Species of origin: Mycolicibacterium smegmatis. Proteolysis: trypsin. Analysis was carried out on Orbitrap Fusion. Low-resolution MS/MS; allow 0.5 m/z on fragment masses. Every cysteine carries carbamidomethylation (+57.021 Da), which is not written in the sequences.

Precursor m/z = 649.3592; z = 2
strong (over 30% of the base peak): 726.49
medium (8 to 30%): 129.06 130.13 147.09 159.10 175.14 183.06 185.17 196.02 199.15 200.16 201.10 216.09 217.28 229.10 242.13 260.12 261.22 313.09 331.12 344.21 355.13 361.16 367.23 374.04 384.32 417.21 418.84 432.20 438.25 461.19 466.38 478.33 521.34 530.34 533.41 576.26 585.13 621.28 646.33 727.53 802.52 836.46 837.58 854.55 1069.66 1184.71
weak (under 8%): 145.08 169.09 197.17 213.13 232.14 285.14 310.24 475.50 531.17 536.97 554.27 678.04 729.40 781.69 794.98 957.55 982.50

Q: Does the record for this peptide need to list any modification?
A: No modification to report.

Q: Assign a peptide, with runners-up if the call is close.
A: IDSGAQPVIGVNK
Confidence: near certain

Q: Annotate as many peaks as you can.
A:
147.09	y1
261.22	y2
417.21	y4
530.34	y5
726.49	y7
854.55	y8
982.50	y10
1069.66	y11
1184.71	y12
229.10	b2
129.06	y1-H2O
355.13	b4-H2O
554.27	b6-H2O
201.10	a2
531.17	y5 isotope
727.53	y7 isotope

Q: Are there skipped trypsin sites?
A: No missed sites.

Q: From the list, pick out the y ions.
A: y1, y2, y4, y5, y7, y8, y10, y11 and y12.